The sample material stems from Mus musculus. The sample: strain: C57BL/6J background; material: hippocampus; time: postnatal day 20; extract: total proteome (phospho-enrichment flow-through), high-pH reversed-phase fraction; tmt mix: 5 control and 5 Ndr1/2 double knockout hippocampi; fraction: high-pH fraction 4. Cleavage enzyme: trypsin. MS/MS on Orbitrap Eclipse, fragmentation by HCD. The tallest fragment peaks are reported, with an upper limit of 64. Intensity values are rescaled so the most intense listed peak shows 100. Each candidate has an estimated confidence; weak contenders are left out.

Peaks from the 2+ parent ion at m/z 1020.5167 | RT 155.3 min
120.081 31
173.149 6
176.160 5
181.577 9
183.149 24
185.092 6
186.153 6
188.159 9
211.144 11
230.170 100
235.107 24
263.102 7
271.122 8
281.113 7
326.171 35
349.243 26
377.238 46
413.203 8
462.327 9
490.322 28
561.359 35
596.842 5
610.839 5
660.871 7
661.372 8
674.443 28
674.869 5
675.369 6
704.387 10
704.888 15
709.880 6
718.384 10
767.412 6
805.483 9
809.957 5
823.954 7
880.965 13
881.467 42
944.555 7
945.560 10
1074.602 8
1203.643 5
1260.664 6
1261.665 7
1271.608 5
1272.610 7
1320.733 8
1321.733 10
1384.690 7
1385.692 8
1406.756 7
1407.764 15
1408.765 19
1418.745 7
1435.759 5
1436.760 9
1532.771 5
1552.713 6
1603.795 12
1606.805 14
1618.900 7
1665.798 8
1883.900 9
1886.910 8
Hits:
* (+229.16)-FLALMREEGASPLDFD (90%)
Modified residues: a TMT 6/10/11-plex tag on the N-terminus
Elemental formula: C89[13C]4H143N20[15N]O28S
Backbone bonds with an ion: 6 of 15
From protein: Vesicle-fusing ATPase (Nsf, P46460)
Residues: 729-744
Organism: Mus musculus
Fragment assignments: 230.170: tag ion, 377.238: b1, 326.171: int(PLD), 561.359: b3, 120.081: imm. F, 490.322: b2, 674.443: b4, 349.243: a1, 462.327: a2, 805.483: b5, 413.203: int(SPLD), 281.113: y2, 263.102: y2-H2O, 944.555: b6-NH3